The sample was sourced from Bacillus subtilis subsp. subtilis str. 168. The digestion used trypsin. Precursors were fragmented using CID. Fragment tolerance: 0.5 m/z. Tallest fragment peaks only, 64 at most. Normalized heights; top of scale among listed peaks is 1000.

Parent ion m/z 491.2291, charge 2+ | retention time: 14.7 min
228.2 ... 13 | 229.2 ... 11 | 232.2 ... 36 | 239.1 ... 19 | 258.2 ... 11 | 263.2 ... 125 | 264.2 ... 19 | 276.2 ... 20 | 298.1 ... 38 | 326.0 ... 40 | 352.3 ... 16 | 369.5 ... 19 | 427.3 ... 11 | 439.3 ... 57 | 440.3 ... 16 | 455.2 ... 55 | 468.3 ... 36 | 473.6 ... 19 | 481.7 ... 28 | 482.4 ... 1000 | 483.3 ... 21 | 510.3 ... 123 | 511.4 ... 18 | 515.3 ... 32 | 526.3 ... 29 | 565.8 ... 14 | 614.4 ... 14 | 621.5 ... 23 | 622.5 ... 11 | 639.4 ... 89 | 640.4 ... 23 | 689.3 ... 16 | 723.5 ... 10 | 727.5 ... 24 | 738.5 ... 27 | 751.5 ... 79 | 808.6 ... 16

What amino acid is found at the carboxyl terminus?
Lysine (K)

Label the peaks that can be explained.
439.3 -> y3 +YEK | 510.3 -> y4 +A | 639.4 -> y5 +E | 738.5 -> y6 +V | 621.5 -> y5-H2O | 455.2 -> b4-NH3 | 526.3 -> b5-NH3 | 515.3 -> a5 | 482.4 -> precursor-H2O 2+ | 440.3 -> y3 isotope | 511.4 -> y4 isotope | 622.5 -> y5-H2O isotope | 640.4 -> y5 isotope

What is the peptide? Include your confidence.
#1 QDVEAYEK, probability 99%

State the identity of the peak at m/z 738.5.
The annotation at m/z 738.5 is y6, which stands for the last 6 residues (VEAYEK), charge 1+.